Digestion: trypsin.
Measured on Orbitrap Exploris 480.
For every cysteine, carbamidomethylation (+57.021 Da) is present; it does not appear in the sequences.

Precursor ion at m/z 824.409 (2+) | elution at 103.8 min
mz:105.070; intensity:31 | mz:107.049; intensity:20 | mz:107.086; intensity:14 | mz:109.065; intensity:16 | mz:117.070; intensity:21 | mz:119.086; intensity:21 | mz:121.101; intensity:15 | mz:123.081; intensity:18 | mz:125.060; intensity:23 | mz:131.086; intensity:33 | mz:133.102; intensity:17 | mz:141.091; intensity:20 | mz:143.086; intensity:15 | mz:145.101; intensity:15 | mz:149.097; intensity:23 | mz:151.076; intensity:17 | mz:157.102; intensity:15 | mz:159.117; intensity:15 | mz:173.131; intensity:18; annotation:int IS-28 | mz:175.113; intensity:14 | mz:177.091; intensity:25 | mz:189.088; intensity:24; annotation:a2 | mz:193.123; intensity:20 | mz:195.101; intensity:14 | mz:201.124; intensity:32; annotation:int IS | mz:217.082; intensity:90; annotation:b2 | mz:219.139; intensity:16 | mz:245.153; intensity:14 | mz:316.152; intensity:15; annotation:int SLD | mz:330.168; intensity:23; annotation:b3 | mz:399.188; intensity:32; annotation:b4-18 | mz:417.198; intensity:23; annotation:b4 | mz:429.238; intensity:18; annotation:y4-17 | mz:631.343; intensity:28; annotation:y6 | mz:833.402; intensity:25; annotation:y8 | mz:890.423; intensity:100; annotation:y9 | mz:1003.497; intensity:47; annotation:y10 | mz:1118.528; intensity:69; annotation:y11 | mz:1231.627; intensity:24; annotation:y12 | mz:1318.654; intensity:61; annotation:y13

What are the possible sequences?
1. SEISLDLGSDANGLEK, probability 0.99